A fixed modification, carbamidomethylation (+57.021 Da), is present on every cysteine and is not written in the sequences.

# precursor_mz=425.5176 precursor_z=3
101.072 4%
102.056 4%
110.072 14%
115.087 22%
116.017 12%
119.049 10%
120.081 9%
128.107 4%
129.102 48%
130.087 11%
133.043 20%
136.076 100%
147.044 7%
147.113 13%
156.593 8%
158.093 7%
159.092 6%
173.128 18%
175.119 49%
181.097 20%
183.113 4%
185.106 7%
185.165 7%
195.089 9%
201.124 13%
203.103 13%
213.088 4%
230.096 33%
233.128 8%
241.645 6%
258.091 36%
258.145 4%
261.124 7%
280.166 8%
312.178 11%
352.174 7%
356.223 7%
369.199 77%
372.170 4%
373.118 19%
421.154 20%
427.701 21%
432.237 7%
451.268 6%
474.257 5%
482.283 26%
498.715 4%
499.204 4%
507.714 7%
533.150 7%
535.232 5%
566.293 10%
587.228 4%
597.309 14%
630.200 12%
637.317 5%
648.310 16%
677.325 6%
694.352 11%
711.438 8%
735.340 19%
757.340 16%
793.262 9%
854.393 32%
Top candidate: YPCPCDIGHR (0.99)
Theoretical neutral mass: 1273.5332 Da | Matched intensity: 62% | Bond coverage: 8 of 9 | Protein match: Carboxymethylenebutenolidase homolog (CMBL, Q96DG6) | Position in protein: 6-15
Peak identities: y1 (175.119), y2 (312.178), y2++ (156.593), y3 (369.199), y4 (482.283), y4++ (241.645), y5 (597.309), y6 (757.340), y7 (854.393), y7++ (427.701), y8++ (507.714), b2 (261.124), b3 (421.154), b6 (793.262), y1-NH3 (158.093), y3-NH3 (352.174), y8-H2O++ (498.715), y8-NH3++ (499.204), a2 (233.128), internal-GH (195.089), internal-PC-CO (230.096), internal-PC (258.091), internal-PCD (373.118), internal-CPCD (533.150), internal-PCPCD (630.200), imm(H) (110.072), imm(C(cam)) (133.043), imm(Y) (136.076)

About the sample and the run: Organism of origin: Homo sapiens. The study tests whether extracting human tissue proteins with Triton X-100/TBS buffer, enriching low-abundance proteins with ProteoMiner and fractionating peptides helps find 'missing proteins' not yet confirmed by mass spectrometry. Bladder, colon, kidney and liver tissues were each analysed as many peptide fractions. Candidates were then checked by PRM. Recorded for this sample: material: liver tissue; method: LC-MS/MS, Q Exactive HF. Peptides were fragmented with HCD.